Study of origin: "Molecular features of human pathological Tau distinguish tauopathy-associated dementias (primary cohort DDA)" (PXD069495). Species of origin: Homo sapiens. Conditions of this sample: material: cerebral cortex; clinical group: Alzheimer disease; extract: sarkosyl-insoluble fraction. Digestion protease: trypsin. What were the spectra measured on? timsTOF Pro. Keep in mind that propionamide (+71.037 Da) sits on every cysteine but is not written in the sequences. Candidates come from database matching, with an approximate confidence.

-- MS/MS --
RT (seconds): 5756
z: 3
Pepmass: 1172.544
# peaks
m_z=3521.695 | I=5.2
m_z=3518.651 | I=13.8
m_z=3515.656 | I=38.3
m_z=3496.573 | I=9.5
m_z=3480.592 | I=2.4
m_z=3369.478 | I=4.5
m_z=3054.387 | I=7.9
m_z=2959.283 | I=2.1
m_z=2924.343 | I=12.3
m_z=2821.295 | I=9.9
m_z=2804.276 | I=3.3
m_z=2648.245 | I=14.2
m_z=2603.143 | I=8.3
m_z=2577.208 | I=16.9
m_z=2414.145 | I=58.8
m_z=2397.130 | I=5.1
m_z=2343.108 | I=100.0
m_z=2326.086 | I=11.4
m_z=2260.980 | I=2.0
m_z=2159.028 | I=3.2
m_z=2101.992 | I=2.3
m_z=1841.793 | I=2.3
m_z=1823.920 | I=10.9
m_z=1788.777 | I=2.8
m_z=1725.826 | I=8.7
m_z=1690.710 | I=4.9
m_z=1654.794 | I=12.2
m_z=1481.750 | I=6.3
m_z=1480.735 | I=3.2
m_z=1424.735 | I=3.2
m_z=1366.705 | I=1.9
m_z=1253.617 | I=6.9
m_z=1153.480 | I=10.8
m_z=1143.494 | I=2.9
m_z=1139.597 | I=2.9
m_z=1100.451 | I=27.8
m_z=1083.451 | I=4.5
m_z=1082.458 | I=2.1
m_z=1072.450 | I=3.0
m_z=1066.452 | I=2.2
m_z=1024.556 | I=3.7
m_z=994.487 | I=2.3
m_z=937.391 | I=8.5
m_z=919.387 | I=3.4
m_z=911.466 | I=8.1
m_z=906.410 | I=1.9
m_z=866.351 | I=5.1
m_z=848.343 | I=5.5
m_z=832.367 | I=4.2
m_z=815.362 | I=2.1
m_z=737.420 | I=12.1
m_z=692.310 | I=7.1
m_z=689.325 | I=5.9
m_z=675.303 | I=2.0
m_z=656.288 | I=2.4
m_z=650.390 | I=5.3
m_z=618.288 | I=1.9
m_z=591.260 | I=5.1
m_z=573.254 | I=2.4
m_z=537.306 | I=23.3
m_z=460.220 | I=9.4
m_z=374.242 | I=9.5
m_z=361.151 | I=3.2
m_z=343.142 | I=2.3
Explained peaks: 343.142 (b3-H2O); 361.151 (b3); 374.242 (y3); 460.220 (b4); 537.306 (y4); 573.254 (b5-H2O); 591.260 (b5); 650.390 (y5); 692.310 (b6); 737.420 (y6); 848.343 (b7-H2O); 866.351 (b7); 911.466 (y7); 919.387 (b8-H2O); 937.391 (b8); 1082.458 (b9-H2O); 1100.451 (b9); 1153.480 (b10-H2O); 3369.478 (b30)
ID: SSWVMTCAYAPSGNFVACGGLDNMCSIYNLK, probability 90%
PTMs: only the fixed ones | Molecular formula: C152H231N39O47S5 | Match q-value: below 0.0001 | Organism: Homo sapiens | Measured neutral mass: 3514.610 Da | Residues whose order the peaks leave open: S1-W3, A10-M24, N29-L30